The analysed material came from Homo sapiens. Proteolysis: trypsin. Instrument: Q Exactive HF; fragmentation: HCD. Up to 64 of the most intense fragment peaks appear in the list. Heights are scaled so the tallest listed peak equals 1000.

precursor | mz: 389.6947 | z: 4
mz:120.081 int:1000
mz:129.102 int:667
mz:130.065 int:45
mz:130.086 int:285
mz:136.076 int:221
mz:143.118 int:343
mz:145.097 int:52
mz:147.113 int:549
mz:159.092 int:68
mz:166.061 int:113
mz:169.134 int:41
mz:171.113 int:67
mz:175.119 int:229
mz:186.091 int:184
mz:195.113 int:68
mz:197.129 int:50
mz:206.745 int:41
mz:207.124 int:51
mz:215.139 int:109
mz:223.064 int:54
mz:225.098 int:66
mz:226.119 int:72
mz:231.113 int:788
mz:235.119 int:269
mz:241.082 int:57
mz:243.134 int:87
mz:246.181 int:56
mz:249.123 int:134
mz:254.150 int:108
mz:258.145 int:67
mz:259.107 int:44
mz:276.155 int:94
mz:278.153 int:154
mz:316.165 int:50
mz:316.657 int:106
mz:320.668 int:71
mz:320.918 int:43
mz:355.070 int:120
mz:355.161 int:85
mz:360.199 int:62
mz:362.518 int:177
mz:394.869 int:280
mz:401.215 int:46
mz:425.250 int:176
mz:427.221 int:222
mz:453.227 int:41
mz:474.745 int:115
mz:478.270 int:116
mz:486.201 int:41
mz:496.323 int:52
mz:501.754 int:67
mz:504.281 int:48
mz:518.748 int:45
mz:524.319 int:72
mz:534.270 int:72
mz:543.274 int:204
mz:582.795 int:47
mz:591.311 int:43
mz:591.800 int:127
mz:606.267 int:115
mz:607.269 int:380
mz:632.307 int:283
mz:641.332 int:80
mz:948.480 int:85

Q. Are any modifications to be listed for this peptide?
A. No, none.

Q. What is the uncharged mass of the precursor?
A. 1554.750 Da; that is (m/z − 1.00728) times 4.

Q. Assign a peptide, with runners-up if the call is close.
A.
* EFPPHSTKPQEMK, secure, 99%

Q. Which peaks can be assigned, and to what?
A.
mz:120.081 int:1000 Imm-F
mz:129.102 int:667 y1-H2O
mz:130.065 int:45 n/a
mz:130.086 int:285 y1-NH3
mz:136.076 int:221 n/a
mz:143.118 int:343 n/a
mz:145.097 int:52 n/a
mz:147.113 int:549 y1
mz:159.092 int:68 n/a
mz:166.061 int:113 n/a
mz:169.134 int:41 n/a
mz:171.113 int:67 n/a
mz:175.119 int:229 n/a
mz:186.091 int:184 n/a
mz:195.113 int:68 internal-PP
mz:197.129 int:50 n/a
mz:206.745 int:41 n/a
mz:207.124 int:51 internal-PH-CO
mz:215.139 int:109 n/a
mz:223.064 int:54 n/a
mz:225.098 int:66 internal-HS
mz:226.119 int:72 internal-PQ
mz:231.113 int:788 n/a
mz:235.119 int:269 internal-PH
mz:241.082 int:57 n/a
mz:243.134 int:87 n/a
mz:246.181 int:56 n/a
mz:249.123 int:134 a2
mz:254.150 int:108 n/a
mz:258.145 int:67 n/a
mz:259.107 int:44 b2-H2O
mz:276.155 int:94 n/a
mz:278.153 int:154 y2
mz:316.165 int:50 n/a
mz:316.657 int:106 y5 2+
mz:320.668 int:71 y11 4+
mz:320.918 int:43 y11 4+ iso1
mz:355.070 int:120 n/a
mz:355.161 int:85 internal-PQE
mz:360.199 int:62 n/a
mz:362.518 int:177 y9 3+
mz:394.869 int:280 y10 3+
mz:401.215 int:46 n/a
mz:425.250 int:176 n/a
mz:427.221 int:222 y11 3+
mz:453.227 int:41 n/a
mz:474.745 int:115 y8 2+
mz:478.270 int:116 n/a
mz:486.201 int:41 internal-PQEM
mz:496.323 int:52 n/a
mz:501.754 int:67 n/a
mz:504.281 int:48 n/a
mz:518.748 int:45 n/a
mz:524.319 int:72 n/a
mz:534.270 int:72 y9-H2O 2+
mz:543.274 int:204 y9 2+
mz:582.795 int:47 y10-H2O 2+
mz:591.311 int:43 n/a
mz:591.800 int:127 y10 2+
mz:606.267 int:115 n/a
mz:607.269 int:380 n/a
mz:632.307 int:283 y5
mz:641.332 int:80 n/a
mz:948.480 int:85 y8